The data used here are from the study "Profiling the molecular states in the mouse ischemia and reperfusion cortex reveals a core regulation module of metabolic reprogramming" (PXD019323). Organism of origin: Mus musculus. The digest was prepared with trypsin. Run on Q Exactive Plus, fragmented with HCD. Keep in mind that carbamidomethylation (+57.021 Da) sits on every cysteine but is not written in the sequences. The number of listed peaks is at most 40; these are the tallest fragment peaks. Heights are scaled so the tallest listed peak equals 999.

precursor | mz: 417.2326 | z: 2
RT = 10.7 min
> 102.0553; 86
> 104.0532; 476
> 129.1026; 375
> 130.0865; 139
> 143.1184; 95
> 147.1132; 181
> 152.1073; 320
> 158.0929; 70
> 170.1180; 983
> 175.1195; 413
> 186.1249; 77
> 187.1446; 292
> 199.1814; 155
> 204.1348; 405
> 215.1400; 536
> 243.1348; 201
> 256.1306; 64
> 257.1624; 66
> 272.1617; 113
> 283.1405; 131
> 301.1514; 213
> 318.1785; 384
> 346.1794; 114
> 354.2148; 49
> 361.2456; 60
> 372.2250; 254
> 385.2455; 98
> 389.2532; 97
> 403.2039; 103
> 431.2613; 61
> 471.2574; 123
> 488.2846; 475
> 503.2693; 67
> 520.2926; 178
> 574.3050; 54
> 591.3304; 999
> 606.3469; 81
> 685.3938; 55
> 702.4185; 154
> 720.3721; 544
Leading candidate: MK(+86.04)GLNGK (0.90)
Matched intensity: 37%
Backbone bonds with an ion: 6 of 6
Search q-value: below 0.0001
Protein: Spectrin alpha chain, non-erythrocytic 1 (Sptan1, P16546)
Residues: 1951-1957
Organism: Mus musculus
Neutral mass: 832.451 Da
Fragment matches: 104.0532 = Imm-M, 129.1026 = y1-H2O, 130.0865 = y1-NH3, 147.1132 = y1, 186.1249 = y2-H2O, 204.1348 = y2, 301.1514 = y3-NH3, 318.1785 = y3, 346.1794 = b2, 385.2455 = int K(+86.04)GL, 403.2039 = b3, 431.2613 = y4, 471.2574 = y5-NH3, 488.2846 = y5, 685.3938 = y6-NH3, 702.4185 = y6